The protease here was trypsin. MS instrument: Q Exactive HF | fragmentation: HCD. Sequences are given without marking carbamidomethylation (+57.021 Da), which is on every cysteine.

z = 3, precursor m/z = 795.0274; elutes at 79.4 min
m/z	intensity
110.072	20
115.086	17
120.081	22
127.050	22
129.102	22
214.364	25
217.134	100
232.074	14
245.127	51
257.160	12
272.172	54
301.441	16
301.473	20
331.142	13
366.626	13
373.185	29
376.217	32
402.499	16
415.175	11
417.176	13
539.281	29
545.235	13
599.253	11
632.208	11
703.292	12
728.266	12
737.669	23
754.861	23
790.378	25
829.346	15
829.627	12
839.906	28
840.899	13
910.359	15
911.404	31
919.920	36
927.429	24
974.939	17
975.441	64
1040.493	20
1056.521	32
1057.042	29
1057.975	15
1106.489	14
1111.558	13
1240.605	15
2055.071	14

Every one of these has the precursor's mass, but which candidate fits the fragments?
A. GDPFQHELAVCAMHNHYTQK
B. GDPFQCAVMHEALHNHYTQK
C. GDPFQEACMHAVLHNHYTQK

Select B (GDPFQCAVMHEALHNHYTQK).

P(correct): 0.99
Peak identities:
- 975.441: y16-NH3^2
- 919.920: y15^2
- 376.217: y3
- 911.404: y15-NH3^2
- 373.185: int(PFQ)
- 539.281: y4
- 839.906: y14^2
- 790.378: y6
- 927.429: y7
- 754.861: y12^2
- 129.102: y1-H2O
- 120.081: Imm-F
- 110.072: Imm-H
- 974.939: y16-H2O^2
- 1240.605: y10
- 1111.558: y9
- 545.235: b5
- 331.142: int(CAV)
- 417.176: b4
- 257.160: y2-H2O